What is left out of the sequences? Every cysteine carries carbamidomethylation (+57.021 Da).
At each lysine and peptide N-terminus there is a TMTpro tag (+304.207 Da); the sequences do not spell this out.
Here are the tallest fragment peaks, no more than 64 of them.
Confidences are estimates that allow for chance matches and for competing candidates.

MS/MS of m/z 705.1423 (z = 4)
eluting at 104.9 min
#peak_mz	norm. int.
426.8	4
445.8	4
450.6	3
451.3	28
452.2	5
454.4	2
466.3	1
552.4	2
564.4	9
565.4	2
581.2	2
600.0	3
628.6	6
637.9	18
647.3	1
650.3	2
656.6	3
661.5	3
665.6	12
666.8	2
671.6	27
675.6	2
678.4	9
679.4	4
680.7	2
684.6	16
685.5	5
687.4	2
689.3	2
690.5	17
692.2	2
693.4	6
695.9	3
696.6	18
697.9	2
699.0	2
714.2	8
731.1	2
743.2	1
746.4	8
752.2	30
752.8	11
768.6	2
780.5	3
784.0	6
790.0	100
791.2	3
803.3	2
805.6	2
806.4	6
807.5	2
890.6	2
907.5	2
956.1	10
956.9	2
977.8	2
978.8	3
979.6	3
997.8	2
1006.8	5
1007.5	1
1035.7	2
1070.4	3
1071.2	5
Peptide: KDIHFM(ox)PCSGLTGANIK
Conf.: 0.50
Other candidates: KDIHFM(ox)PCSGLTGANLK - 0.50
These differ only by I and L, which have the same mass.
Observed mass: 2816.540 Da
Annotated peaks (best match): 451.3 -> y1 | 452.2 -> y1 iso1 | 564.4 -> y2 | 565.4 -> y2 iso1 | 637.9 -> b11^3 | 661.5 -> y3-NH3 | 671.6 -> b12^3 | 678.4 -> y3 | 679.4 -> y3 iso1 | 690.5 -> b13^3 | 714.2 -> b14^3 | 752.2 -> b15^3 | 790.0 -> b16^3 | 806.4 -> y5 | 807.5 -> y5 iso1 | 956.1 -> b11^2 | 1006.8 -> b12^2

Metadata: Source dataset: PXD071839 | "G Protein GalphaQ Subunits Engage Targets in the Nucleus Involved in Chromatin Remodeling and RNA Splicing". The sample was sourced from Homo sapiens. Sample conditions: strain: HEK293A; material: cells; extract: streptavidin pulldown of biotinylated proteins; multiplexed conditions: Galphaq(Q209L)-TurboID, Galphaq(wild type)-TurboID, TurboID-CaaX control. Proteolysis was carried out with trypsin. Instrument and fragmentation method: Orbitrap Fusion, CID. MS2 resolution: low (0.5 m/z tolerance).